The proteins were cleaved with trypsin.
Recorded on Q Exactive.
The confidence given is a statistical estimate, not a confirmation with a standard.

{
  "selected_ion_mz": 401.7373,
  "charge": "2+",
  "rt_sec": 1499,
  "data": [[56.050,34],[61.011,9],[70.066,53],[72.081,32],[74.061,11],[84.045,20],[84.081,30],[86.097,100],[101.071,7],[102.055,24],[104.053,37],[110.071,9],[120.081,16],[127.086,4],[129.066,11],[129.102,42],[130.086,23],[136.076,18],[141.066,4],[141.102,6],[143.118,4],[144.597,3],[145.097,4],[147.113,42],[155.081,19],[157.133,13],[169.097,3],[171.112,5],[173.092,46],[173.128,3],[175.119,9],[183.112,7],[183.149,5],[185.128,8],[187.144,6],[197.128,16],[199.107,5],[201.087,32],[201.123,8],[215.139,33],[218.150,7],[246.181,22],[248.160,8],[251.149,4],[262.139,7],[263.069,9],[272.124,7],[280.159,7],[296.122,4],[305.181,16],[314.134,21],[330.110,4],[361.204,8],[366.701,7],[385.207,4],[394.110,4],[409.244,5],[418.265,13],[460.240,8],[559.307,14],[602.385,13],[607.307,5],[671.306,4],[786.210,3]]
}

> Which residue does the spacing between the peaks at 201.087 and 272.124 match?
The gap is 71.037, which matches alanine (A), residue mass 71.037.

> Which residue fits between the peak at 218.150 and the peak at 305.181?
The spacing comes out at 87.031. That corresponds to serine (S), residue mass 87.032.

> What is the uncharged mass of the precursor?
801.460 Da, found by subtracting 1.00728 from the m/z and multiplying the difference by 2.

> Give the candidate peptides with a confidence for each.
AEAIISAK
Estimated confidence: 99%

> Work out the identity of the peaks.
86.097 = immonium L/I, 173.092 = a2, 147.113 = y1, 129.102 = y1-H2O, 201.087 = b2, 84.081 = immonium K-NH3, 102.055 = immonium E, 130.086 = y1-NH3, 84.045 = immonium E-H2O, 305.181 = y3, 602.385 = y6, 418.265 = y4, 201.123 = y2-NH3, 218.150 = y2, 272.124 = b3, 385.207 = b4

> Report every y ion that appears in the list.
y1, y2, y3, y4 and y6.

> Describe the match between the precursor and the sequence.
Expected m/z 401.7371; deviation +0.5 ppm.

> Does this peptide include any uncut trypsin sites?
No site was missed.